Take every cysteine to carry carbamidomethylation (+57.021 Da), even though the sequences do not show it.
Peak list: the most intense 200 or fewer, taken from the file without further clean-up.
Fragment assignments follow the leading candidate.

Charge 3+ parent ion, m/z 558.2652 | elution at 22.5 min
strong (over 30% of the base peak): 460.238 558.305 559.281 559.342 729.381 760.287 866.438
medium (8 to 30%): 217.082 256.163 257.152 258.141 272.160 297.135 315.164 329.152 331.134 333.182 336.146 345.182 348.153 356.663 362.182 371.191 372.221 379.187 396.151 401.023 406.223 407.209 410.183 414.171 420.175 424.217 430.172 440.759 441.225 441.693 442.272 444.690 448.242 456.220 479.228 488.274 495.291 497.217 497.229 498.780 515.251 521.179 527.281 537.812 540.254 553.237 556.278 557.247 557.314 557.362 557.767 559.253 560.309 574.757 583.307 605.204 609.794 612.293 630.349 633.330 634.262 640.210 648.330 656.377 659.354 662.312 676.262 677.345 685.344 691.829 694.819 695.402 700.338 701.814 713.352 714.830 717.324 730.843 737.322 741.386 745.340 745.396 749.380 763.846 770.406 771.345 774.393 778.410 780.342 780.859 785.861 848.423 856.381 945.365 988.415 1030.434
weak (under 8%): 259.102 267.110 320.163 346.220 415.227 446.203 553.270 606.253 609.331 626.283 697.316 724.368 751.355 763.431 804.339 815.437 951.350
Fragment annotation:
ion	m/z
y4	460.238
y7 +PAT	729.381
y8 +H	866.438
y14++	780.342
b3 +LAS	272.160
b5 +EN	515.251
b14++	763.846
y2-H2O	258.141
y3-H2O	345.182
y8-H2O	848.423
y14-H2O++	771.345
b5-H2O	497.229
b6-H2O	626.283
int(EYH)	430.172
Sequence: LASENEYHPATPSEK
Confidence: 0.99
Not ruled out: n/a
Modified residues: none; Chemical formula: C72H109N19O27; Monoisotopic mass: 1671.7740 Da; Intensity explained: 18%; Backbone bonds with an ion: 7 of 14; Precursor neutral mass: 1671.774 Da

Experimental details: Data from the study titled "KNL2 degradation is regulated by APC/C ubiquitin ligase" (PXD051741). Sample from Arabidopsis thaliana. The sample: extract: IgG bead affinity purification, in-gel tryptic digest. Protein cleavage by trypsin. Instrument used: maXis.